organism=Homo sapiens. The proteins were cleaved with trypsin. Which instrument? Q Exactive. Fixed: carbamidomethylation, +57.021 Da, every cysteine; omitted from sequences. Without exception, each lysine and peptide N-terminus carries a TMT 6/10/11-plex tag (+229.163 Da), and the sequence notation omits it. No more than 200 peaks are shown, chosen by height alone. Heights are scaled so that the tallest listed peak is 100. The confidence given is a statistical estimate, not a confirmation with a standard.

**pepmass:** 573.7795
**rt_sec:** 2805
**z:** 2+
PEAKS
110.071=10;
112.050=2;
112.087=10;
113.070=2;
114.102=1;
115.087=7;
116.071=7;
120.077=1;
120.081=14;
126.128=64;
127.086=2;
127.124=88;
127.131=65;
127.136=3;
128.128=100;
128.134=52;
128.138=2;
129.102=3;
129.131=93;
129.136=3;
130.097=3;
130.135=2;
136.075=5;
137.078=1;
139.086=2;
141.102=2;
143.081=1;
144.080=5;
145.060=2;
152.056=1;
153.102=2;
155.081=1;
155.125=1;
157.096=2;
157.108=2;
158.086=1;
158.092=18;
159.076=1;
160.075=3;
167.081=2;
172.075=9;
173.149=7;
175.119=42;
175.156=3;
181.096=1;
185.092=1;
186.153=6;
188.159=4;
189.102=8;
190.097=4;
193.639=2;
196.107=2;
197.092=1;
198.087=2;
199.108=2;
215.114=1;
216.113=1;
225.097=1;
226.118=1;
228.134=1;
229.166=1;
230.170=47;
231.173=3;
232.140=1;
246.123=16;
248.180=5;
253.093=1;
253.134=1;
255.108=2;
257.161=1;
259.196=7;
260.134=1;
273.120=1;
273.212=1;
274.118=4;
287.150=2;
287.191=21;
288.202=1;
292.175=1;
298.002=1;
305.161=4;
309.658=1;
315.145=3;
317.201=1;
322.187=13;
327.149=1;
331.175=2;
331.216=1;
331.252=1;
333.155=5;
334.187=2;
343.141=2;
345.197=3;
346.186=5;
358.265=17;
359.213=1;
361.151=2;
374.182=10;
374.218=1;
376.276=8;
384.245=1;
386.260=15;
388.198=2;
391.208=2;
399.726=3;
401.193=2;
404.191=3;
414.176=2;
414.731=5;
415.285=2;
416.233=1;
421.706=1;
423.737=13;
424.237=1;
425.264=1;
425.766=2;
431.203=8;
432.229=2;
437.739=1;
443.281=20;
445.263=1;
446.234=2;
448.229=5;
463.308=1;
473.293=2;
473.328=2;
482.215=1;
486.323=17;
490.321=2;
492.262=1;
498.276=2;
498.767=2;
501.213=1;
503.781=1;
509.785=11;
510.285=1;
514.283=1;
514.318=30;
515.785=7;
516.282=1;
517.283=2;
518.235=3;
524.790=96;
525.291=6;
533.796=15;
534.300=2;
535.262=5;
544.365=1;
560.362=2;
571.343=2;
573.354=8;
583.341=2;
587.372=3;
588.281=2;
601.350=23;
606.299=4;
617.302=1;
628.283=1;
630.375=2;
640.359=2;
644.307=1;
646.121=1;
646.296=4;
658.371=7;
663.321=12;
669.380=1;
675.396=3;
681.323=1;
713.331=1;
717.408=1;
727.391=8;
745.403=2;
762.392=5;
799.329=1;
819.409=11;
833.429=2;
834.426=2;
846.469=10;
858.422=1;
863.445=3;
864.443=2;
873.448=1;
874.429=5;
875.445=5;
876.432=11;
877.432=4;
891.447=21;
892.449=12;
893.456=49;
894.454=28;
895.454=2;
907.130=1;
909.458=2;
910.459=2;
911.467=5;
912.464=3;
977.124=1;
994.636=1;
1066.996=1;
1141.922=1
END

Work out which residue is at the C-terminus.
The residue is arginine (R).

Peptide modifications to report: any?
Yes, it bears phosphorylation on S7.

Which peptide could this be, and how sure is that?
GVGASGS[+79.9663]FR (prob. 0.99)

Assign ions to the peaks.
128.128 (reporter ion), 524.790 (precursor-H3PO4++), 129.131 (reporter ion), 127.124 (reporter ion), 127.131 (reporter ion), 126.128 (reporter ion), 128.134 (reporter ion), 230.170 (tag ion), 175.119 (y1+), 514.318 (b4+), 601.350 (b5+), 287.191 (b1+), 443.281 (b3+), 158.092 (y1-NH3+), 486.323 (a4+), 358.265 (a2+), 386.260 (b2+), 120.081 (imm. F), 322.187 (y2+), 663.321 (y7-H3PO4+), 112.087 (imm. R-NH3), 573.354 (a5+), 727.391 (b7-H3PO4+), 259.196 (a1+), 658.371 (b6+), 525.291 (precursor-H3PO4++ isotope), 448.229 (y4-H3PO4+), 535.262 (y5-H3PO4+), 762.392 (y8-H3PO4+), 305.161 (y2-NH3+), 606.299 (y6-H3PO4+), 231.173 (tag ion isotope), 129.136 (reporter ion), 127.136 (reporter ion), 129.102 (internal-VG-CO), 583.341 (b5-H2O+), 157.096 (internal-VG), 130.135 (reporter ion), 630.375 (a6+), 391.208 (y3-H3PO4+), 157.108 (y1-H2O+), 128.138 (reporter ion), 145.060 (internal-SG), 640.359 (b6-H2O+), 415.285 (a3+), 159.076 (internal-AS), 273.120 (internal-GASG), 228.134 (internal-VGA)

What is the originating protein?
Histone H1.0 (H1-0, P07305), residues 86 to 94.